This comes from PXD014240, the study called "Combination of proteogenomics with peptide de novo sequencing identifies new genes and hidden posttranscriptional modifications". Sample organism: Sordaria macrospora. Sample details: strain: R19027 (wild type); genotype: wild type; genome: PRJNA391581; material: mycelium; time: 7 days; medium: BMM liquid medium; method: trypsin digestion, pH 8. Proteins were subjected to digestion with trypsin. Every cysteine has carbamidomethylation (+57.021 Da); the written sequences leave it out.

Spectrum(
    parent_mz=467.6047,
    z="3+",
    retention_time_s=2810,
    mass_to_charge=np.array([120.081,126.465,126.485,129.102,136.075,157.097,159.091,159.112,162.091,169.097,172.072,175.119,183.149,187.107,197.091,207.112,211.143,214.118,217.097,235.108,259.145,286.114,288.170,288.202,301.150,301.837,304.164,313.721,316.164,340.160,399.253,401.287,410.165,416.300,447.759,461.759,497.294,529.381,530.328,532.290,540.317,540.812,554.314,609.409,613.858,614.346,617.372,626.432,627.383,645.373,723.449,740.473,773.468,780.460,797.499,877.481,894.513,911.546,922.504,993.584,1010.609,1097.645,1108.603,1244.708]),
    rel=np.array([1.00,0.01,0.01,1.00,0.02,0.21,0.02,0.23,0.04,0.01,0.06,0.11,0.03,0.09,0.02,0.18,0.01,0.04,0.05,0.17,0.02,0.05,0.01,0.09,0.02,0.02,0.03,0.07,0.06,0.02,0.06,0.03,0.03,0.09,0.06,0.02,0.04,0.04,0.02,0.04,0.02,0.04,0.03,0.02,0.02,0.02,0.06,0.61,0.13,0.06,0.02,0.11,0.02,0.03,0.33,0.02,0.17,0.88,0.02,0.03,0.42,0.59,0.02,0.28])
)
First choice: GVFSVNGNPIKLR (99%)
Modifications: none
Molecular formula: C63H105N19O17
Calculated monoisotopic mass: 1399.7936 Da
Bond coverage: 11 of 12
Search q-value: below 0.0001
Protein: beta-galactosidase (SMACR_06980, A0A8S8ZLJ7)
Neutral mass: 1399.792 Da
Order not shown by the fragments: G1-V2
Ions assigned: imm F 120.08 | a2 129.10 | b2 157.10 | SV-CO internal 159.11 | SV-H2O internal 169.10 | NG internal 172.07 | y1 175.12 | PI-CO internal 183.15 | SV internal 187.11 | FS-CO internal 207.11 | PI internal 211.14 | VN internal 214.12 | FS-H2O internal 217.10 | FS internal 235.11 | NGN internal 286.11 | y2 288.20 | SVN internal 301.15 | b3 304.16 | y5²⁺ 313.72 | y7²⁺ 399.25 | y3 416.30 | y8-NH3²⁺ 447.76 | y9-NH3²⁺ 497.29 | y4 529.38 | y10-H2O²⁺ 540.32 | y10-NH3²⁺ 540.81 | y5-NH3 609.41 | y11-NH3²⁺ 614.35 | y5 626.43 | y6-NH3 723.45 | y6 740.47 | y7-NH3 780.46 | y7 797.50 | y8-NH3 894.51 | y8 911.55 | y9-NH3 993.58 | y9 1010.61 | y10 1097.65 | y11 1244.71